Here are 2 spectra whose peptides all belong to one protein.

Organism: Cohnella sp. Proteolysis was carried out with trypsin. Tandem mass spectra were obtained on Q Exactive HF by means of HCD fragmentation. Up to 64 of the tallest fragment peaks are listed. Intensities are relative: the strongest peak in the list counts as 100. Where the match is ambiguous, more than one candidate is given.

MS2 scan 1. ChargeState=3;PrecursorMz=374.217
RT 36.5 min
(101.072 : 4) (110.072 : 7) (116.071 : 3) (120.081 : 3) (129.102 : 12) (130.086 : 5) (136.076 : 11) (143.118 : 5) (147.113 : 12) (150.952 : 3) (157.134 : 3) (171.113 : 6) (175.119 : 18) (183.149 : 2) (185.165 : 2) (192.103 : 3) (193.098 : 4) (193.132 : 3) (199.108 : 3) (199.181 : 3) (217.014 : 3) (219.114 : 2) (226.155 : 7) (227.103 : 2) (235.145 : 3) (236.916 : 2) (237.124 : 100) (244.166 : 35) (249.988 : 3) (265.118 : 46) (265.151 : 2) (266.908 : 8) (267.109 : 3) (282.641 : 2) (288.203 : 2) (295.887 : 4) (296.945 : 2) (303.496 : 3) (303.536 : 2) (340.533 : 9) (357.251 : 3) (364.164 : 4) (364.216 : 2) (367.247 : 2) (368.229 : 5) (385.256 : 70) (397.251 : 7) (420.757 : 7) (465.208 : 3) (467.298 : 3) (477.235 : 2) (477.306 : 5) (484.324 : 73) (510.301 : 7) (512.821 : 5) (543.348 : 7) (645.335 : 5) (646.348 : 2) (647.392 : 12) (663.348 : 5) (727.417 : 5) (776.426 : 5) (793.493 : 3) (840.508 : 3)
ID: TPEHISVIPK (0.99)
Fragment ions: 147.113: y1 | 244.166: y2 | 357.251: y3 | 543.348: y5 | 793.493: y7 | 397.251: y7 2+ | 510.301: y9 2+ | 340.533: y9 3+ | 199.108: b2 | 465.208: b4 | 129.102: y1-H2O | 130.086: y1-NH3 | 226.155: y2-H2O | 171.113: a2 | 110.072: immonium H

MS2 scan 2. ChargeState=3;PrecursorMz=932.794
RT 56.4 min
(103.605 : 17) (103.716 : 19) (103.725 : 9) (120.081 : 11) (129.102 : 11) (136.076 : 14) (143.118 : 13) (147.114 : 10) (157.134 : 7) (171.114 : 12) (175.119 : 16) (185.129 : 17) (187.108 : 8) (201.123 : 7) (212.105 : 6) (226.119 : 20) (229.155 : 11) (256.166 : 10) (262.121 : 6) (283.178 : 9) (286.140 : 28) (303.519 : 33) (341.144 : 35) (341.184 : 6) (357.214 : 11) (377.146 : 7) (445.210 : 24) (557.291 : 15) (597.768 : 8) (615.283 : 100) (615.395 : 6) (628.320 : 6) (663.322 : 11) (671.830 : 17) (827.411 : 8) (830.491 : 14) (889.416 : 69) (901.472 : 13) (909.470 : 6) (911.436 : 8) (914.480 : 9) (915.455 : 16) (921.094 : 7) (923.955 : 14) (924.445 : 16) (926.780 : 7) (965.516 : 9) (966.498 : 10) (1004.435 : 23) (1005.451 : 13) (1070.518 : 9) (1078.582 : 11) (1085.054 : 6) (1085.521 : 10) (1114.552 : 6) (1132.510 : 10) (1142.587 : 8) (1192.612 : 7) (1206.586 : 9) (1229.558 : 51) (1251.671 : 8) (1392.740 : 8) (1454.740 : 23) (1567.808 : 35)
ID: GLDVSGVTHVINFDLPQDPESYTHR (0.99)
Fragment ions: 175.119: y1 | 663.322: y5 | 889.416: y7 | 445.210: y7 2+ | 1004.435: y8 | 1132.510: y9 | 1229.558: y10 | 615.283: y10 2+ | 671.830: y11 2+ | 1206.586: y21 2+ | 171.114: b2 | 286.140: b3 | 628.320: b7 | 965.516: b10 | 1078.582: b11 | 1192.612: b12 | 1454.740: b14 | 1567.808: b15 | 143.118: a2 | 926.780: precursor-H2O 3+ | 187.108: internal-VS | 201.123: internal-VT | 226.119: internal-PQ | 262.121: internal-NF | 341.144: internal-PQD | 377.146: internal-NFD | 120.081: immonium F | 136.076: immonium Y

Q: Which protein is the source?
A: DEAD/DEAH box helicase (KB449_08100, A0ABT6TF54, Cohnella hashimotonis).

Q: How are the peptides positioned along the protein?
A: TPEHISVIPK (199-208), GLDVSGVTHVINFDLPQDPESYTHR (304-328).

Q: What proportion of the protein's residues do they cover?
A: Sequence coverage is 6% (35 of 551 residues).